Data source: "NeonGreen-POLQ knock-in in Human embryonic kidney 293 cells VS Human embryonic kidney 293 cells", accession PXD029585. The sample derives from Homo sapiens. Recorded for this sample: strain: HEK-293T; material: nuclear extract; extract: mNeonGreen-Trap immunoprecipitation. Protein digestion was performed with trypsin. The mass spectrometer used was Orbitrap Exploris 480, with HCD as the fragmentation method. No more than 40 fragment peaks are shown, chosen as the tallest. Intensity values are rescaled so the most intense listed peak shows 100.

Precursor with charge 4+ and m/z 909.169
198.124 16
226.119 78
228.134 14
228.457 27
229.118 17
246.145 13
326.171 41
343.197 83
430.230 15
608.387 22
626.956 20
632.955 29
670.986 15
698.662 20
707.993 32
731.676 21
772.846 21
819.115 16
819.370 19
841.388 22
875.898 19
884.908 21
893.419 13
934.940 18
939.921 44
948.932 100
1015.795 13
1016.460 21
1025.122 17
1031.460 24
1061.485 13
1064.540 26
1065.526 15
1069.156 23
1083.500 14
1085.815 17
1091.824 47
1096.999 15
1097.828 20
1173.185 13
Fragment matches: 246.15 (y2); 343.20 (y3); 430.23 (y4); 819.37 (y22+++); 608.39 (b6); 1064.54 (b10); 772.85 (b15++); 841.39 (b16++); 884.91 (b17++); 948.93 (b18++); 632.96 (b18+++); 1061.49 (b20++); 707.99 (b20+++); 1097.00 (b21++); 731.68 (b21+++); 1097.83 (b31+++); 228.13 (y2-H2O); 229.12 (y2-NH3); 326.17 (y3-NH3); 875.90 (b17-H2O++); 939.92 (b18-H2O++); 198.12 (int. QP-CO); 226.12 (int. QP)
Plausible peptides:
* RLLGPAPEDDGGHNDHSQPQASQDQDSHTLSPQV | 0.90
Mods: none | Formula: C149H229N49O58 | Share of listed intensity explained: 68% | Backbone bonds with an ion: 12 of 33 | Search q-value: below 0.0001 | Taxon: Homo sapiens | Residues the ladder does not order: R1-A6, P7-D10, H13-D15, P19-Q20, S22-L30, Q33-V34